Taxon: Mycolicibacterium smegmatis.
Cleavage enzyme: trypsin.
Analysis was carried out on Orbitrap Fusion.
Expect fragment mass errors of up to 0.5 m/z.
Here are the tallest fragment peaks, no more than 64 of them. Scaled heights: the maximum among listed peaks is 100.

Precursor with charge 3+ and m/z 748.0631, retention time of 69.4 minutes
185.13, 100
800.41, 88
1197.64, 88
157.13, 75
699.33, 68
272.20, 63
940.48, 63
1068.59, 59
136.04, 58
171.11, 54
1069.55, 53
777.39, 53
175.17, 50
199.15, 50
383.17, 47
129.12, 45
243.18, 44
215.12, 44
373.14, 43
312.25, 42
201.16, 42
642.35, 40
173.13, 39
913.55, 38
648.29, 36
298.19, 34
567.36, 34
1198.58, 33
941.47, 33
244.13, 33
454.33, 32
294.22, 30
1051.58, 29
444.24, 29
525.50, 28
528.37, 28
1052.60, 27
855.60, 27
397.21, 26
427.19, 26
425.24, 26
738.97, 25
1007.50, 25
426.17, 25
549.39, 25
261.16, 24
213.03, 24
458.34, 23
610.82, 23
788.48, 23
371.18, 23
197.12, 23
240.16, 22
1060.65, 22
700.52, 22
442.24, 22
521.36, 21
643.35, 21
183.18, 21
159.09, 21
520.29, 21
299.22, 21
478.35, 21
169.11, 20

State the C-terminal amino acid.
R, arginine.

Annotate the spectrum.
157.13: y_1-H2O | 171.11: a_2 | 175.17: y_1 | 199.15: b_2 | 371.18: b_4 | 427.19: y_4-NH3 | 442.24: b_5 | 444.24: y_4 | 528.37: y_5-NH3 | 642.35: y_6 | 643.35: y_6 iso1 | 699.33: y_7 | 700.52: y_7 iso1 | 800.41: y_8 | 913.55: y_9 | 1051.58: b_12-H2O | 1060.65: y_10

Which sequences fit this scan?
1. VVATATSGADPVIM[+15.9949]LTGPTPATR (high)

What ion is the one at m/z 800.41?
Identity of m/z 800.41: y_8 - the last 8 residues (TGPTPATR), charge 1+.

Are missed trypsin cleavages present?
Zero.

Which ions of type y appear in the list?
y1, y4, y6, y7, y8, y9 and y10.

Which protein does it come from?
Acetyl-CoA acetyltransferase (MSMEG_5721, A0R466), residues 286 to 308.